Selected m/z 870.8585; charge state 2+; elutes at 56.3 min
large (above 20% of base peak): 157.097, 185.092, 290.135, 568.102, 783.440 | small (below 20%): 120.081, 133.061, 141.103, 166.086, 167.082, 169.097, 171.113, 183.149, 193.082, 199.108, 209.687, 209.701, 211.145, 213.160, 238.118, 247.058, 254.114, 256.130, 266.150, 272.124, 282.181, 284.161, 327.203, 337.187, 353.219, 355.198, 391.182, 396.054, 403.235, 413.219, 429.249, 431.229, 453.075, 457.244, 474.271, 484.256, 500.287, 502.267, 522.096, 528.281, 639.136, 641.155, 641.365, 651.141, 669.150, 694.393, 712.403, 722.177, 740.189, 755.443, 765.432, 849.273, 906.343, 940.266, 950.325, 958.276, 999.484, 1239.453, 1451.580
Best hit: APSVFPLAPC(mmts)C(mmts)GDTPSS - secure, 99%
Modified residues: methylthio (MMTS) blocking on C10 and methylthio (MMTS) blocking on C11; Molecular formula: C73H113N17O24S4; Monoisotopic mass: 1739.7027 Da; Mass error: -0.2 ppm; Explained intensity: 78%; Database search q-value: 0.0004; Cleavage: one end was not made by the enzyme; Residues whose order the peaks leave open: A1-P2, P6-L7, P9-D13
Fragment ions:
mz,ion
120.081,F immonium
141.103,a2
157.097,int. PS-CO
167.082,int. PS-H2O
169.097,b2
171.113,int. TP-CO
183.149,int. PL-CO
185.092,int. PS
193.082,y2
199.108,int. TP
211.145,int. PL
238.118,b3-H2O
247.058,int. PC(mmts)
256.130,b3
266.150,int. PSV-H2O
272.124,y3-H2O
282.181,int. PLA
284.161,int. PSV
290.135,y3
327.203,a4
337.187,b4-H2O
355.198,b4
391.182,y4
396.054,int. PC(mmts)C(mmts)
429.249,int. FPLA
431.229,int. PSVF
453.075,int. PC(mmts)C(mmts)G
474.271,a5
484.256,b5-H2O
502.267,b5
528.281,int. PSVFP
568.102,int. PC(mmts)C(mmts)GD
641.365,int. PSVFPL
669.150,int. PC(mmts)C(mmts)GDT
694.393,b7-H2O
712.403,b7
755.443,a8
765.432,b8-H2O
783.440,b8
940.266,y9-H2O
958.276,y9
1239.453,y12
1451.580,b14

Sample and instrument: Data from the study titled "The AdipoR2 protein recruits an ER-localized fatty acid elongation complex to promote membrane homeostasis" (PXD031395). The study's record names Caenorhabditis elegans and Homo sapiens. Sample conditions: strain: HEK293; material: cells; extract: anti-HA immunoprecipitate; method: Q Exactive HF, HCD. Enzymatic digestion was performed using trypsin. Note that fragmentation was by HCD.